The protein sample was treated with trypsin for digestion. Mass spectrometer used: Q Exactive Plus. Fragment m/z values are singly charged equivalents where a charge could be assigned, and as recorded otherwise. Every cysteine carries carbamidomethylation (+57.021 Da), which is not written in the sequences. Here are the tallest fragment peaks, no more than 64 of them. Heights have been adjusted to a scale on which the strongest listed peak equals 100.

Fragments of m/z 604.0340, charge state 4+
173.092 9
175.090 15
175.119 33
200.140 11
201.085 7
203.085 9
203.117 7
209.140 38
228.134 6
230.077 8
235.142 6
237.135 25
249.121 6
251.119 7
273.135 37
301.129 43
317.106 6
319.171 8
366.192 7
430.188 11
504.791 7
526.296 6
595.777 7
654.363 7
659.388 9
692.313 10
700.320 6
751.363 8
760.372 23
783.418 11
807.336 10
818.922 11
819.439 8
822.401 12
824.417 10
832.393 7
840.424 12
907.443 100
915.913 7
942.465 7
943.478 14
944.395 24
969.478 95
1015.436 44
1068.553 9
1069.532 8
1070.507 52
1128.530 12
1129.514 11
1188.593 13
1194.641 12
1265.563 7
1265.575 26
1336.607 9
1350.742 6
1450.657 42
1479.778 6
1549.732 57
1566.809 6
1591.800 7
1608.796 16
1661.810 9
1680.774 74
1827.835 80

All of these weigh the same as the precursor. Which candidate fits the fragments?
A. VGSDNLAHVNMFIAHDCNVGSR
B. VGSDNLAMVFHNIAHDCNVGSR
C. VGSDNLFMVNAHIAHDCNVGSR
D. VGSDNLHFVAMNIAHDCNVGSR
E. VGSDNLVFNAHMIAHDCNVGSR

C, namely VGSDNLFMVNAHIAHDCNVGSR. A count of matched b and y ions gives 8 for A, 8 for B, 13 for C, 9 for D and 8 for E.

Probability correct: 99%
Peak assignments:
* 175.12 = y1
* 319.17 = y3
* 692.31 = y6
* 807.34 = y7
* 944.40 = y8
* 1015.44 = y9
* 1128.53 = y10
* 1265.58 = y11
* 1336.61 = y12
* 1450.66 = y13
* 1549.73 = y14
* 1680.77 = y15
* 1827.84 = y16
* 317.11 = internal SDN